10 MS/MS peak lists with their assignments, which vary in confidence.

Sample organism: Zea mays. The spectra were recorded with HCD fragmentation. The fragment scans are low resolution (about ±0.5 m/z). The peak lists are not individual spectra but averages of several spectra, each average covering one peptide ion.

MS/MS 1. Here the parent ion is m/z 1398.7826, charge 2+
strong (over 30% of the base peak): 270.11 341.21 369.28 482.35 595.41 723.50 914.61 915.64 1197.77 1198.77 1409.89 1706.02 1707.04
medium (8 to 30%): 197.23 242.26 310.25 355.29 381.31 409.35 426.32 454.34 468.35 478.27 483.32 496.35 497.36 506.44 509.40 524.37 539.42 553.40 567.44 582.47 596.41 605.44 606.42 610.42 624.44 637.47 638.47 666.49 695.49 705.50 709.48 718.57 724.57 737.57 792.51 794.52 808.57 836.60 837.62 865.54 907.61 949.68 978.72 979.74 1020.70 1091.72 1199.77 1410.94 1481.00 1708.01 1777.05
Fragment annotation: y4 = 506.44 | y5 = 605.44 | y6 = 718.57 | y8 = 914.61 | y11 = 1197.77 | y13 = 1409.89 | y14 = 1481.00 | y17 = 1706.02 | y18 = 1777.05 | b3 = 242.26 | b4 = 355.29 | b6 = 509.40 | b7 = 624.44 | b8 = 723.50 | b9 = 836.60 | b10 = 949.68 | b11 = 1020.70 | b12 = 1091.72 | b7-H2O = 606.42 | b8-H2O = 705.50 | a8 = 695.49 | a9 = 808.57 | b8 isotope = 724.57 | b9 isotope = 837.62 | y8 isotope = 915.64 | y11 isotope = 1198.77 | y13 isotope = 1410.94 | y17 isotope = 1707.04
Plausible peptides:
* AGLLPGDVILAAPGAAPDPSVPVLVDLMK [99%]
Molecular formula: C128H214N30O37S

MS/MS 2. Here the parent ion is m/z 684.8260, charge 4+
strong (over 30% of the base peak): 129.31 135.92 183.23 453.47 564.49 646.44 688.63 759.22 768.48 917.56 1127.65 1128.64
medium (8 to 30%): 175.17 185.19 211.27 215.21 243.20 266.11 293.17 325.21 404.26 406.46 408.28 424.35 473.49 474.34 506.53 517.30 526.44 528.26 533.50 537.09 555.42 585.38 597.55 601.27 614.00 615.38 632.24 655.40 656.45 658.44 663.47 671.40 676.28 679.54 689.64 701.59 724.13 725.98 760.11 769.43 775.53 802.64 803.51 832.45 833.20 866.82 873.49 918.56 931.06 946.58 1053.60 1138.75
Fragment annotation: y5 = 585.38 | y6 = 656.45 | y7 = 803.51 | y8 = 917.56 | y10 = 1127.65 | y10++ = 564.49 | y11++ = 614.00 | b4 = 404.26 | b5 = 517.30 | b6 = 646.44 | b7 = 775.53 | y1-H2O = 129.31 | Y immonium = 135.92 | y8 isotope = 918.56 | y10 isotope = 1128.64
Plausible peptides:
* C[+57.0215]ATALEEAGSDYEIVPINFATAEHK [90%]
Molecular formula: C119H182N30O42S

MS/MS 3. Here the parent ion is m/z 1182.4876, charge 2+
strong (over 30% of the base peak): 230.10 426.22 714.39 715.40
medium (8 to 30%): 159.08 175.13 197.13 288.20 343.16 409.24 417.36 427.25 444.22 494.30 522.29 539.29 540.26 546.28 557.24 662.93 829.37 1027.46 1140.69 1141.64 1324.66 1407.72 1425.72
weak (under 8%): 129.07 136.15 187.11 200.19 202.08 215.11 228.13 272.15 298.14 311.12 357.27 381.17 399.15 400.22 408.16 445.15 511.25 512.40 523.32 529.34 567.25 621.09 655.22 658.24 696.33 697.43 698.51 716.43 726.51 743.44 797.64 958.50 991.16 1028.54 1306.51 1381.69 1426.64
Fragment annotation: y1 = 175.13 | y2 = 288.20 | y3 = 417.36 | y4 = 546.28 | y6 = 714.39 | y7 = 829.37 | y8 = 958.50 | b2 = 230.10 | b3 = 343.16 | b4 = 444.22 | b5 = 557.24 | b6 = 743.44 | y3-H2O = 399.15 | y6-H2O = 696.33 | y9-H3PO4 = 1027.46 | y10-H3PO4 = 1140.69 | b4-H2O = 426.22 | b5-H2O = 539.29 | a2 = 202.08 | W immonium = 159.08 | b4 isotope = 445.15 | y6 isotope = 715.40
Plausible peptides:
* DNLTLWTS[+79.9663]DIS[+79.9663]EDPAEEIR [75%]
* DNLTLWT[+79.9663]SDIS[+79.9663]EDPAEEIR [20%]
The fragments leave the site open.

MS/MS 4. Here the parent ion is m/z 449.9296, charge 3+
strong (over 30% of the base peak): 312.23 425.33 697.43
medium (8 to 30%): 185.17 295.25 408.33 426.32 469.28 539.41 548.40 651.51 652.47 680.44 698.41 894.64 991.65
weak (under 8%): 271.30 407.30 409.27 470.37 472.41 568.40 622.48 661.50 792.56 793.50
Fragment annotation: y2 = 312.23 | y3 = 425.33 | y5 = 651.51 | y7 = 894.64 | y8 = 991.65 | b6 = 697.43 | y2-NH3 = 295.25 | y3-H2O = 407.30 | y3-NH3 = 408.33 | b6-NH3 = 680.44 | b7-H2O = 792.56 | y3 isotope = 426.32 | b6 isotope = 698.41
Plausible peptides:
* DLKPENILLHR [99%]
Molecular formula: C60H102N18O17

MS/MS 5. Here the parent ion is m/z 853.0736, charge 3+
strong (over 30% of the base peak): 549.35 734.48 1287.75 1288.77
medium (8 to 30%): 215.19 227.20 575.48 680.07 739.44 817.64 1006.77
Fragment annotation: y4 = 549.35 | y6 = 734.48 | y11 = 1287.75 | y12++ = 680.07 | y11 isotope = 1288.77
Plausible peptides:
* DMTGATGTLGYMAPEVLDGKPYNR [60%]
* other [40%]

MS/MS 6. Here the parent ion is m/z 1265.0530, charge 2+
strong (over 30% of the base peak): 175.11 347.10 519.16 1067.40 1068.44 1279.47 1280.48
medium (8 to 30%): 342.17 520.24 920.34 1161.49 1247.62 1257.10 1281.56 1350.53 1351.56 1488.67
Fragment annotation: y1 = 175.11 | y3 = 347.10 | y5 = 519.16 | y10 = 920.34 | y11 = 1067.40 | y13 = 1279.47 | y14 = 1350.53 | b3 = 342.17 | b10-H2O = 1161.49 | y5 isotope = 520.24 | y13 isotope = 1280.48 | y14 isotope = 1351.56
Plausible peptides:
* ELVFTM[+15.9949]FGTHAPDFGAASDGDGDR [90%]
Molecular formula: C109H157N29O39S

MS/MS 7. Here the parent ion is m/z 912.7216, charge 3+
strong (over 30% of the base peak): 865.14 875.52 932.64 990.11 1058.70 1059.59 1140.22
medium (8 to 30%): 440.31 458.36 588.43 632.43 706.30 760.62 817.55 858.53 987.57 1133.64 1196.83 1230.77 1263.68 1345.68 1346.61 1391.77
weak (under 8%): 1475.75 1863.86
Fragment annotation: y5 = 632.43 | y8 = 875.52 | y10 = 1133.64 | y12 = 1391.77 | y18 = 1863.86 | y18++ = 932.64 | y19++ = 990.11 | y20++ = 1058.70 | y20+++ = 706.30 | y21++ = 1140.22 | y21+++ = 760.62 | y22++ = 1196.83 | b5 = 458.36 | b10 = 987.57 | b13 = 1230.77 | b14 = 1345.68 | b5-H2O = 440.31 | b14 isotope = 1346.61
Plausible peptides:
* AVSSIYHDGGAGDDEEEEGGEREAEK [90%]
Molecular formula: C110H166N32O50

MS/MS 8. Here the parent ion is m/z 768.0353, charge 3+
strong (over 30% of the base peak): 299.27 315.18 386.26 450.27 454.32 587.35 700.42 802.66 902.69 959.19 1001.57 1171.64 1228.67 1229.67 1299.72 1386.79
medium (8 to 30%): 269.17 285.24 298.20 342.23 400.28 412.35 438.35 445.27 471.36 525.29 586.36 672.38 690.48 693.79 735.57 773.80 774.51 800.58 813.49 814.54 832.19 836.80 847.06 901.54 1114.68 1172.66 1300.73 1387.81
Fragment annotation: y3 = 450.27 | y4 = 587.35 | y5 = 700.42 | y6 = 813.49 | y8 = 1001.57 | y9 = 1114.68 | y10 = 1171.64 | y11 = 1228.67 | y12 = 1299.72 | y13 = 1386.79 | y13++ = 693.79 | y14++ = 773.80 | y15++ = 802.66 | y17++ = 902.69 | y18++ = 959.19 | b3 = 315.18 | b4 = 386.26 | b3-NH3 = 298.20 | a5 = 471.36 | y6 isotope = 814.54 | y10 isotope = 1172.66 | y11 isotope = 1229.67 | y12 isotope = 1300.73 | y13 isotope = 1387.81
Plausible peptides:
* AENALISGC[+57.0215]SAGGLTSILHC[+57.0215]DR [99%]
Molecular formula: C93H156N30O34S2

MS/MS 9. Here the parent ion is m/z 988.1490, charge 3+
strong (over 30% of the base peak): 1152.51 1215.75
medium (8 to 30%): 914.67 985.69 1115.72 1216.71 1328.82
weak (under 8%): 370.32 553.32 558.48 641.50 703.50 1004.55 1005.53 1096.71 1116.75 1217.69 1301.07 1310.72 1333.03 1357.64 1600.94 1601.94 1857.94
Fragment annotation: y8 = 914.67 | y9 = 985.69 | y11 = 1215.75 | y12 = 1328.82 | b7 = 1004.55 | y10-H2O = 1096.71 | b4-H2O = 553.32 | b11-NH3 = 1357.64 | b7 isotope = 1005.53 | y11 isotope = 1216.71
Plausible peptides:
* EFM[+15.9949]FYRNPSADM[+15.9949]LLTEAELDLGLVR [60%]
* other [40%]

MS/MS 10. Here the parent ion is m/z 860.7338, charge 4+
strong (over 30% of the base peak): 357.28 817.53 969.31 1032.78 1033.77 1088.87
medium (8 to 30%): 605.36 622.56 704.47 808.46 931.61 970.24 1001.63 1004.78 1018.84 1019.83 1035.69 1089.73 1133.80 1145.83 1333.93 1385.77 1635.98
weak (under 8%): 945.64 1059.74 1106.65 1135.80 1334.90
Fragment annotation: y3 = 357.28 | y10 = 1032.78 | y11 = 1133.80 | y13 = 1333.93 | y30+++ = 945.64 | b5 = 605.36 | b6 = 704.47 | b7 = 817.53 | b9 = 1001.63 | b13++ = 622.56 | b15 = 1385.77 | b17 = 1635.98 | b20++ = 969.31 | b21++ = 1018.84 | b23-H2O++ = 1088.87 | y10 isotope = 1033.77 | y13 isotope = 1334.90
Plausible peptides:
* DRGFEVIIAGAGGAAHLPGM[+15.9949]VASLTPLPVIGVPIK [90%]
Molecular formula: C157H259N41O43S